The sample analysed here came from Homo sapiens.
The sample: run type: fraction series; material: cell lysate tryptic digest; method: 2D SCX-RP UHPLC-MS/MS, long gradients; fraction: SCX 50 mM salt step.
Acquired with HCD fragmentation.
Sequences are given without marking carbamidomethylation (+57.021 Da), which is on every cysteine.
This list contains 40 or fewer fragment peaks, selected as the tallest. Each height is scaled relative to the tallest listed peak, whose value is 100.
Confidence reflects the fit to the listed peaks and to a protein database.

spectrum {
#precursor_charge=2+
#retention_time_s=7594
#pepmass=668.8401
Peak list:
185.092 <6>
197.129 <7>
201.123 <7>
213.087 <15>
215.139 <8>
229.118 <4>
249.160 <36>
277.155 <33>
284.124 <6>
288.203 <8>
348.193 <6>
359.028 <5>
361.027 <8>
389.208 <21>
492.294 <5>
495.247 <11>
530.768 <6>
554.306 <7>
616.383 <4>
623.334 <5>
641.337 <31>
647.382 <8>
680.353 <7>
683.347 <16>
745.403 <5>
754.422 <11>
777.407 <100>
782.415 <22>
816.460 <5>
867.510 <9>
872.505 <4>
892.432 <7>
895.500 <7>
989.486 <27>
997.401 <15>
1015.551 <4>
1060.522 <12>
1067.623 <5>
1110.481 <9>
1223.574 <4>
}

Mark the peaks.
- y4, 492.294
- y5 +M, 623.334
- y6 +G, 680.353
- y7 +P, 777.407
- y7²⁺, 389.208
- y8 +D, 892.432
- y9 +P, 989.486
- y9²⁺, 495.247
- y10 +A, 1060.522
- y10²⁺, 530.768
- y11 +Y, 1223.574
- b2 +LY, 277.155
- b3 +A, 348.193
- a2, 249.160
- int(PD-CO), 185.092
- int(PD), 213.087
- int(APD), 284.124

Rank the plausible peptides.
LYAPDPGMLFGR
P(correct): 99%

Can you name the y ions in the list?
y4, y5, y6, y7, y8, y9, y10 and y11.

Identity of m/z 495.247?
m/z 495.247 is assigned as y9²⁺, that is, the last 9 residues (PDPGMLFGR), charge 2+.

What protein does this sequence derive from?
U8 snoRNA-decapping enzyme (NUDT16, Q96DE0), residues 27 to 38.